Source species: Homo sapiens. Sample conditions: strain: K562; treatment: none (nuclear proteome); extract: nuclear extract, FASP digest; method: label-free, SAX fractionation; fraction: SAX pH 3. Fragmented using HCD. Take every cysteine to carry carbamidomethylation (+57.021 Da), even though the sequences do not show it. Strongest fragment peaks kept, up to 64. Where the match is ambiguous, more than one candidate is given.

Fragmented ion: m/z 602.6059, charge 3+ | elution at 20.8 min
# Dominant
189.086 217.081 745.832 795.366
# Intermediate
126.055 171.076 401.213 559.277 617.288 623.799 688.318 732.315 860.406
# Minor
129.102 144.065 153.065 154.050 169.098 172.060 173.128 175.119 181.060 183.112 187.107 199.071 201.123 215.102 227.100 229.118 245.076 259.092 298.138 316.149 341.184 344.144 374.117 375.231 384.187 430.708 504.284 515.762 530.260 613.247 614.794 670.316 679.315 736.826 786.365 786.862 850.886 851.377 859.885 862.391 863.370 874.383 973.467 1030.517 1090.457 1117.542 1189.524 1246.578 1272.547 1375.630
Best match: SEVDEESGLKDSEPER - 0.99
Molecular formula: C72H116N20O34; Bond coverage: 13 of 15; Observed mass: 1804.796 Da; Order taken from the database: G8-L9, P14-E15
Ion assignments:
175.119	y1
187.107	int VD-CO
189.086	a2
199.071	b2-H2O
201.123	int EV-CO
215.102	int VD
217.081	b2
227.100	int EP
229.118	int EV
245.076	int DE
259.092	int EE
298.138	b3-H2O
316.149	b3
344.144	int EVD
374.117	int DEE
384.187	y3-NH3
401.213	y3
430.708	y7²⁺
515.762	y9²⁺
530.260	y4
559.277	y10²⁺
614.794	y11-H2O²⁺
617.288	y5
623.799	y11²⁺
679.315	y12-H2O²⁺
688.318	y12²⁺
732.315	y6
736.826	y13-H2O²⁺
745.832	y13²⁺
786.365	y14-H2O²⁺
795.366	y14²⁺
850.886	y15-H2O²⁺
851.377	y15-NH3²⁺
859.885	y15²⁺
860.406	y7
1030.517	y9
1117.542	y10
1189.524	b11
1246.578	y11
1375.630	y12